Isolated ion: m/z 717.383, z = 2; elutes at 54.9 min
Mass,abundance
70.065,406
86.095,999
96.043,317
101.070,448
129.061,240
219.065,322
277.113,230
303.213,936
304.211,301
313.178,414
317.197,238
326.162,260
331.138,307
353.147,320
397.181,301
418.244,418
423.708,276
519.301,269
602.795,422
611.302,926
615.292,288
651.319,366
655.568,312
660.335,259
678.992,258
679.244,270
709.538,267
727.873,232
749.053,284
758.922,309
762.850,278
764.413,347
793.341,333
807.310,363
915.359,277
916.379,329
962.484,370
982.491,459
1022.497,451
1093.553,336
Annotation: 303.213 = y2 | 418.244 = y3 | 1022.497 = y8 | 1093.553 = y9 | 611.302 = y10 2+ | 602.795 = y10-NH3 2+ | 86.095 = L/I immonium | 101.070 = Q immonium
Proposed sequence: VLQAMQLMTDKR [90%]
Mods: none
Formula: C60H108N18O18S2
Calculated monoisotopic mass: 1432.7530 Da
Share of listed intensity explained: 33%
Bonds covered: 5 of 11
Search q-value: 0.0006
Protein match: CBS domain-containing protein CBSX3 (L484_022685, W9R5S5)
Order not fixed by the main ion series: V1-L2, M5-T9, K11-R12

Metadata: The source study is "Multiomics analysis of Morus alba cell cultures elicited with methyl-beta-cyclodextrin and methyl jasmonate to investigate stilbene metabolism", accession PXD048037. Taxonomy: Morus alba. Recorded for this sample: material: suspension culture cells; extract: total protein, phenol extraction, tryptic digest. Proteins were proteolysed with trypsin. For these measurements the instrument was 6550 iFunnel Q-TOF LC/MS and fragmentation was done by CID.